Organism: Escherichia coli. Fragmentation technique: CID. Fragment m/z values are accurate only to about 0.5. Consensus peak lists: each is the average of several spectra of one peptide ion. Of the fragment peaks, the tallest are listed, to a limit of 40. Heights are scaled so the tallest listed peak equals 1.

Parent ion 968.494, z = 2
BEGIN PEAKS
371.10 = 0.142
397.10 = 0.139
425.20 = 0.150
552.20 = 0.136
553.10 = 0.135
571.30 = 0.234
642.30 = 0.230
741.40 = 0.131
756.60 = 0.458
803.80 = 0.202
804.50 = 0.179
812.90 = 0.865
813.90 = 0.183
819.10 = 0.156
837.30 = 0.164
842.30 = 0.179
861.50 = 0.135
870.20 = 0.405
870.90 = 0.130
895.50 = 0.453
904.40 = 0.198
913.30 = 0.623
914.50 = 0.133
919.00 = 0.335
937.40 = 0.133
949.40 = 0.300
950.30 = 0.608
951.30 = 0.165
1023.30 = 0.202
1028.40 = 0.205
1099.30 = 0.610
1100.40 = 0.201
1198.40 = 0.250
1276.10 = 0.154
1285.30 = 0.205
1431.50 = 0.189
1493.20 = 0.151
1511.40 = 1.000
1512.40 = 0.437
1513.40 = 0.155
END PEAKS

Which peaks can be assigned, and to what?
y_4 at 571.30, y_5 at 642.30, y_6 at 741.40, y_7 at 842.30, y_8 at 913.30, y_9 at 1028.40, y_10 at 1099.30, y_11 at 1198.40, y_12 at 1285.30, y_14 at 1511.40, y_14 2+ at 756.60, y_15 2+ at 812.90, y_16 2+ at 870.20, y_17 2+ at 919.00, b_4 at 425.20, b_8 at 837.30, b_10 at 1023.30, b_17 2+ at 895.50, y_15-H2O 2+ at 803.80, y_16-H2O 2+ at 861.50, b_8-H2O at 819.10, a_4 at 397.10, y_10 isotope at 1100.40, y_14 isotope at 1512.40

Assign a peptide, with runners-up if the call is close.
VPDLPESVADATVATWHK
Probability: 99%

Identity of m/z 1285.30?
The peak at m/z 1285.30 is assigned to y_12, which represents the last 12 residues (SVADATVATWHK), charge 1+.

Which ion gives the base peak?
mz=1511.40; ion=y_14; description=the last 14 residues (PESVADATVATWHK), charge 1+

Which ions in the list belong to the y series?
y4, y5, y6, y7, y8, y9, y10, y11, y12, y14, y15, y16 and y17.